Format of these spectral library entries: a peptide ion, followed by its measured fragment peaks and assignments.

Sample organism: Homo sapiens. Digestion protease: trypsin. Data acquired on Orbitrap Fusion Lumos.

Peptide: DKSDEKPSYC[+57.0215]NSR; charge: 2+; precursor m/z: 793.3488
* 140.769,2
* 158.008,3
* 178.220,7
* 189.961,3
* 226.118,9 <b2-H2O>
* 234.091,4
* 240.134,4
* 244.129,4 <b2>
* 311.471,4
* 313.151,5 <b3-H2O>
* 331.162,4 <b3>
* 433.191,4
* 442.190,4 <y7++>
* 446.190,9 <b4>
* 575.231,9 <b5>
* 672.294,6
* 703.325,14 <b6>
* 735.834,7 <y12++>
* 736.335,7 <y12++ isotope>
* 784.357,4
* 784.840,9 <parent-NH3++>
* 786.318,5 <y6>
* 883.372,100 <y7>
* 1011.470,15 <y8>
* 1140.509,14 <y9>
* 1255.558,9
* 1335.903,4
* 1342.568,9 <y11>
Match probability: 99%

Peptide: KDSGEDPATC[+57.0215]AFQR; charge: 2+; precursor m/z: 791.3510
* 175.119,10 <y1>
* 226.118,8 <b2-H2O>
* 244.129,8 <b2>
* 269.515,5
* 372.152,5
* 382.567,5
* 395.924,5
* 511.364,4
* 517.228,6 <b5>
* 604.359,6
* 632.253,41 <b6>
* 681.308,7 <y5>
* 683.355,8
* 701.329,7
* 774.393,6
* 782.365,17 <y6>
* 783.349,10
* 830.446,6
* 831.453,18
* 950.449,100 <y8>
* 960.487,7
* 961.505,10
* 1065.489,15 <y9>
* 1089.540,5
* 1090.534,13
* 1113.461,15
* 1251.548,11 <y11>
* 1338.562,16 <y12>
* 1339.578,18
* 1453.590,12 <y13>
* 1454.619,11
Match probability: 99%